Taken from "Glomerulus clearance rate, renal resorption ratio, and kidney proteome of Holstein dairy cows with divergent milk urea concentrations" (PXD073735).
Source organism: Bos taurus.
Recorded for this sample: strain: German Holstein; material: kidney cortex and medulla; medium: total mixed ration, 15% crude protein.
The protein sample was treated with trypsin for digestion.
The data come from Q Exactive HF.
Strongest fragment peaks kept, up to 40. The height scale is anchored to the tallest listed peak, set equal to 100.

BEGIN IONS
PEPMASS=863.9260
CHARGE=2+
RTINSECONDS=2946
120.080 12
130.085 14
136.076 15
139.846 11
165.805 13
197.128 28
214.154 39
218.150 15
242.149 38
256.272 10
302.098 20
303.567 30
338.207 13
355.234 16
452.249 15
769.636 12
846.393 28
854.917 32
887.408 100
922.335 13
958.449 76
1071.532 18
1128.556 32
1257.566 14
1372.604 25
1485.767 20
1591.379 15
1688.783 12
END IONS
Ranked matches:
#1 QLIDEGIAPEEGGAEAK (highly likely)
Mods: none | Molecular formula: C73H119N19O29 | Theoretical neutral mass: 1725.8421 Da | Share of listed intensity explained: 62% | Backbone bonds with an ion: 7 of 16 | Protein: Zinc finger C3HC-type containing 1 (ZC3HC1, Q3SZH2) | Protein positions: 34-50 | Protein's organism: Bos taurus | Observed mass: 1725.837 Da | Order taken from the database: Q1-L2, D4-E5, P9-E15, A16-K17
Annotated peaks:
* 218.150 = y2
* 887.408 = y9
* 958.449 = y10
* 1071.532 = y11
* 1128.556 = y12
* 242.149 = b2
* 355.234 = b3
* 130.085 = y1-NH3
* 338.207 = b3-NH3
* 452.249 = b4-H2O
* 214.154 = a2
* 854.917 = precursor-H2O++
* 302.098 = int(DEG)